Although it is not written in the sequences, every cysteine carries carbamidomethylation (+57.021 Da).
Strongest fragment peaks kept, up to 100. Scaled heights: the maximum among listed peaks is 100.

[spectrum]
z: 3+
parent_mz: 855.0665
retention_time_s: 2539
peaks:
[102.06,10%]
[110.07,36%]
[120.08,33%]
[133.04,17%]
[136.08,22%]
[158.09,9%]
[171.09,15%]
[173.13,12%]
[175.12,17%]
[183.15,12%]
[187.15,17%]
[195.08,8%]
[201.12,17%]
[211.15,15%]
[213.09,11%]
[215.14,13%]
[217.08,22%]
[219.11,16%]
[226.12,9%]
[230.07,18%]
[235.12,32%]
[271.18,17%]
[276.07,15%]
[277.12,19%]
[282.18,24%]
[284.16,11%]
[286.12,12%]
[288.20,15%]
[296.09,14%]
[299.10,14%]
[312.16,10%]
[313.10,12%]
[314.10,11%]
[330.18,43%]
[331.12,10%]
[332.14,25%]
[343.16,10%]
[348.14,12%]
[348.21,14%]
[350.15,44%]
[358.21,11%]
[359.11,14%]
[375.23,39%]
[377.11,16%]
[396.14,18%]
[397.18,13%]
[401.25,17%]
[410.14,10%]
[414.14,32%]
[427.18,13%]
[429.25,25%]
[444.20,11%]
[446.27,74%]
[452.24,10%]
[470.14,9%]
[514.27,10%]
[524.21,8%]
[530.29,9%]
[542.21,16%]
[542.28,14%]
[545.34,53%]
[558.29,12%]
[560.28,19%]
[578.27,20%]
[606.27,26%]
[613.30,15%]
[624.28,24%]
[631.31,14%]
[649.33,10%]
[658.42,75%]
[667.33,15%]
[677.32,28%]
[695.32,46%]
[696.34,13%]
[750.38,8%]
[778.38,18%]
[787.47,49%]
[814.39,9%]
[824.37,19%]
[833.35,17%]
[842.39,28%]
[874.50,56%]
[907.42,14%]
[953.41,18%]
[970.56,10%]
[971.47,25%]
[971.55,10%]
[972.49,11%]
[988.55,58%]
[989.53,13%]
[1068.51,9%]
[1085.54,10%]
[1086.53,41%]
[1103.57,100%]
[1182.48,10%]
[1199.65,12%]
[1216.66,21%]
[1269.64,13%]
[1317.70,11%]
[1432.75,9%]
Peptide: EM(ox)HPLAFECDTLDNSELVASIR
Confidence: 98%
Error: +1.8 ppm
Intensity explained: 64%
Cleavages seen: 16 of 21
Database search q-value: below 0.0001
From protein: Sperm acrosome associated 1 (SPACA1, G1T4H1)
Residues: 180-201
Species: Oryctolagus cuniculus
Measured neutral mass: 2562.178 Da
Order not fixed by the main ion series: E1-H3, P4-L5, E8-D10
Peak assignments: 110.07 imm(H), 120.08 imm(F), 133.04 imm(C(cam)), 158.09 y1-NH3, 173.13 int SI-CO, 175.12 y1, 187.15 int TL-CO, 201.12 int SI, 211.15 int PL, 213.09 b2-CH4SO, 215.14 int TL, 217.08 int DT, 235.12 int HP, 271.18 y2-NH3, 277.12 int FE, 282.18 int PLA, 288.20 y2, 331.12 int NSE, 343.16 int LDN, 350.15 b3-CH4SO, 358.21 y3-NH3, 375.23 y3, 377.11 int CDT, 396.14 b3-H2O, 414.14 b3, 429.25 y4-NH3, 446.27 y4, 545.34 y5, 558.29 int PLAFE, 560.28 b5-CH4SO, 606.27 b5-H2O, 624.28 b5, 658.42 y6, 677.32 b6-H2O, 695.32 b6, 787.47 y7, 814.39 a7, 824.37 b7-H2O, 842.39 b7, 874.50 y8, 953.41 b8-H2O, 988.55 y9, 1086.53 y10-NH3, 1103.57 y10, 1182.48 b10-CH4SO, 1216.66 y11, 1317.70 y12

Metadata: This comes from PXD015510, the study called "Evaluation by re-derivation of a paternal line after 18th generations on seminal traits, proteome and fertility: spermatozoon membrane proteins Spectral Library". The sample was taken from Oryctolagus cuniculus cuniculus. Sample conditions: strain: paternal line R; material: spermatozoa. The proteins were cleaved with trypsin. Instrument: TripleTOF 5600.